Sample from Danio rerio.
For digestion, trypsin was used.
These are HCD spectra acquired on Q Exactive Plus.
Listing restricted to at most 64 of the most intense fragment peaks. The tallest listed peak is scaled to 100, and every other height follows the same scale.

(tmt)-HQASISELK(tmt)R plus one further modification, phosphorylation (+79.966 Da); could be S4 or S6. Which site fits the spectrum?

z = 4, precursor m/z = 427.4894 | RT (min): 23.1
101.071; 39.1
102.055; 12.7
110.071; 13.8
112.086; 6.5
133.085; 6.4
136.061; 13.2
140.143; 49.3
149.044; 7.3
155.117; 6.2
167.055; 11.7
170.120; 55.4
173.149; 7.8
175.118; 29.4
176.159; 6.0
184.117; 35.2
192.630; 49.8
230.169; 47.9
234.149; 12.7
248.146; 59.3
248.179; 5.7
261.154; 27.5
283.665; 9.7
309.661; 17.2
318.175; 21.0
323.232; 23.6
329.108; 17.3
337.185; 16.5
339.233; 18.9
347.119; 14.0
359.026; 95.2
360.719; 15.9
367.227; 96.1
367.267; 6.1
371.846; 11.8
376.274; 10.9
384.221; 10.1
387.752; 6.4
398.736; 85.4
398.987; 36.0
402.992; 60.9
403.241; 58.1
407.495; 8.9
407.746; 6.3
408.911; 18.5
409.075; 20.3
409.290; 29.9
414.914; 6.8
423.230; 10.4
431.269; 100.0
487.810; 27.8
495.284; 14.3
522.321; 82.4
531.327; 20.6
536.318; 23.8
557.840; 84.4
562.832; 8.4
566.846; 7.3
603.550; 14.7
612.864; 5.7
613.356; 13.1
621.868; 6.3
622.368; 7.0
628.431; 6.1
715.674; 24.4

A fit to y5++ at 431.269 and y6++ at 487.810 is obtained with S4 and not with S6. Site assignment: S4 ((tmt)-HQAS(ph)ISELK(tmt)R).

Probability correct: 99%
Identified fragments:
- imm(Q), 101.071
- imm(E), 102.055
- imm(H), 110.071
- imm(R-NH3), 112.086
- y1, 175.118
- b1++, 184.117
- whole tag, 230.169
- b2++, 248.146
- b3++, 283.665
- b4-H3PO4++, 318.175
- y3++, 323.232
- a1, 339.233
- b1, 367.227
- y4++, 387.752
- prec-H3PO4++++, 402.992
- prec-H3PO4++++ iso1, 403.241
- prec-NH3++++, 423.230
- y5++, 431.269
- y6++, 487.810
- b2, 495.284
- y7-H3PO4++, 522.321
- y8-H3PO4++, 557.840
- y9-H3PO4++, 621.868
- y9-H3PO4++ iso1, 622.368
- y3-NH3, 628.431